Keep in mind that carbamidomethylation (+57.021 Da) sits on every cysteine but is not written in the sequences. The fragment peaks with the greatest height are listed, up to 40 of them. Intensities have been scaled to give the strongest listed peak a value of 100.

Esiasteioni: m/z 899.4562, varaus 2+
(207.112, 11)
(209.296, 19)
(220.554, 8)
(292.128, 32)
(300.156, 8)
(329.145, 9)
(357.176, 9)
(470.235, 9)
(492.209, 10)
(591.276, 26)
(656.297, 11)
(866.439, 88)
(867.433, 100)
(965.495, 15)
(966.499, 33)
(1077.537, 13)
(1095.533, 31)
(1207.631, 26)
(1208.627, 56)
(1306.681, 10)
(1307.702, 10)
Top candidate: AYGAEVIEVPIGEHEGK
Conf.: probable
Lower-ranked matches: none
Mods: none
Theoretical neutral mass: 1796.8945 Da
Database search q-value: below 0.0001
Precursor neutral mass: 1796.898 Da
Residues whose order the peaks leave open: A1-G3, A4-E5, I7-E8, P10-I11, G12-E13, H14-K17
Labelled peaks:
(207.112, 11) a2
(209.296, 19) ?
(220.554, 8) ?
(292.128, 32) b3
(300.156, 8) internal AEV
(329.145, 9) ?
(357.176, 9) internal GAEV
(470.235, 9) y4
(492.209, 10) b5
(591.276, 26) b6
(656.297, 11) y6
(866.439, 88) y8
(867.433, 100) ?
(965.495, 15) y9
(966.499, 33) ?
(1077.537, 13) ?
(1095.533, 31) ?
(1207.631, 26) y11
(1208.627, 56) ?
(1306.681, 10) y12
(1307.702, 10) ?

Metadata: The sample was obtained from Amycolatopsis mediterranei S699. The sample: material: cells. enzyme=trypsin. Instrument used: Q Exactive.